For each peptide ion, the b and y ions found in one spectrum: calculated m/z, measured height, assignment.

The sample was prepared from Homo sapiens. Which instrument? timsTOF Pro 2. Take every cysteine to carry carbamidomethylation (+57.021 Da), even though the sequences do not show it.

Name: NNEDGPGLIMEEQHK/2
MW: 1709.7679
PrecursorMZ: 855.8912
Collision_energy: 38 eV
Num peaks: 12
229.093 563 b2
358.136 380 b3
473.163 549 b4
530.184 689 b5
541.273 999 y4
797.342 549 b8
801.356 324 y6
914.440 338 y7
1027.524 506 y8
1170.510 169 b11
1181.598 169 y10
1238.620 338 y11

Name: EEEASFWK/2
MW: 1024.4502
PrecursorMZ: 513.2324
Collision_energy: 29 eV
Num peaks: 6
333.192 490 y2
480.261 450 y3
567.293 649 y4
638.330 999 y5
767.372 450 y6
896.415 340 y7

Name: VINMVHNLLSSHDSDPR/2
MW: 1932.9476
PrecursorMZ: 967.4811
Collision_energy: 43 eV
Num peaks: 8
272.172 999 y2
327.203 554 b3
458.243 337 b4
474.231 289 y4
557.312 132 b5
589.258 530 y5
694.370 120 b6
900.381 265 y8

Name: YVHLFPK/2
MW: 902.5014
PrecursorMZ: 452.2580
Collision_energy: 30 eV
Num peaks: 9
244.166 512 y2
263.139 134 b2
391.234 975 y3
400.198 999 b3
504.318 233 y4
513.282 309 b4
641.377 566 y5
660.350 41 b5
740.445 137 y6

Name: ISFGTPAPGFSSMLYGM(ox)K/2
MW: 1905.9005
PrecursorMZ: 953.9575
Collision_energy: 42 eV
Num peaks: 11
294.148 485 y2
348.192 728 b3
351.170 999 y3
405.213 171 b4
506.261 371 b5
514.233 871 y4
603.314 599 b6
627.317 500 y5
674.351 485 b7
771.404 300 b8
845.390 314 y7

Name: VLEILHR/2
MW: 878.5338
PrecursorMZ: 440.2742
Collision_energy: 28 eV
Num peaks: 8
213.160 221 b2
312.178 290 y2
342.202 346 b3
425.262 460 y3
538.346 999 y4
667.389 948 y5
705.429 238 b6
780.473 386 y6

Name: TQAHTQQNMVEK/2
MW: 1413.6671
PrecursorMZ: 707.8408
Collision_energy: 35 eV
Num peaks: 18
230.114 483 b2
276.155 526 y2
301.151 999 b3
375.224 569 y3
438.210 569 b4
506.264 258 y4
539.257 462 b5
620.307 107 y5
667.316 129 b6
748.366 473 y6
795.374 247 b7
876.424 236 y7
909.417 623 b8
977.472 118 y8
1040.458 269 b9
1114.531 107 y9
1139.526 494 b10
1185.568 322 y10

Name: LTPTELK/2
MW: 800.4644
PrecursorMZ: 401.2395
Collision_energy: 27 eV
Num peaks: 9
215.139 588 b2
260.197 152 y2
389.239 708 y3
413.239 398 b4
490.287 550 y4
542.282 297 b5
587.340 999 y5
655.366 322 b6
688.388 341 y6